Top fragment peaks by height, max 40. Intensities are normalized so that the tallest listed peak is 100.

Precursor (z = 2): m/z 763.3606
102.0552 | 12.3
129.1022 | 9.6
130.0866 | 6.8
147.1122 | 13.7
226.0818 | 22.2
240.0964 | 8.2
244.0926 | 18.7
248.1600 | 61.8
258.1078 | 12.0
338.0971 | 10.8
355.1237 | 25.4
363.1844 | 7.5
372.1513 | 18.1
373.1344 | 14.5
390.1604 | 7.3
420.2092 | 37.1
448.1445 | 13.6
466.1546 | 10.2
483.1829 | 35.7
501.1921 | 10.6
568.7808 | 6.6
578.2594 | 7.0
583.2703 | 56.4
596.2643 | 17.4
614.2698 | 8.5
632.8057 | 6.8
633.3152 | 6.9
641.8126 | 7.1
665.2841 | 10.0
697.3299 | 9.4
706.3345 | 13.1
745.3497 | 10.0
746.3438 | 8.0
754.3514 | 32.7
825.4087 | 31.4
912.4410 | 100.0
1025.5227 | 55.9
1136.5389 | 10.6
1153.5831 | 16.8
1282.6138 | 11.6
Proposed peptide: ENEQLSK(+114.04)YGDTK (confidence 99%)
Elemental formula: C63H100N18O26
Matched intensity: 86%
Fragment assignments: 147.1122: y1 +K, 248.1600: y2 +T, 363.1844: y3 +D, 420.2092: y4 +G, 583.2703: y5 +Y, 825.4087: y6 +K(+114.04), 912.4410: y7 +S, 1025.5227: y8 +L, 1153.5831: y9 +Q, 1282.6138: y10 +E, 641.8126: y10^2, 244.0926: b2 +EN, 373.1344: b3 +E, 501.1921: b4 +Q, 614.2698: b5 +L, 129.1022: y1-H2O, 130.0866: y1-NH3, 568.7808: y9-NH3^2, 632.8057: y10-H2O^2, 226.0818: b2-H2O, 355.1237: b3-H2O, 483.1829: b4-H2O, 596.2643: b5-H2O, 102.0552: a1, 754.3514: p-H2O^2, 240.0964: internal EQ-H2O, 258.1078: internal EQ, 372.1513: internal NEQ, 578.2594: internal K(+114.04)YGD

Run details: Species sampled: Arabidopsis thaliana. The sample: material: seedling; treatment: dexamethasone (DEX); dose: 10 uM; time: 6 h; medium: Murashige and Skoog medium; extract: ubiquitin remnant (K-ε-GG) peptide immunoprecipitation. The protein sample was treated with trypsin for digestion. MS instrument: Q Exactive Plus | fragmentation: HCD.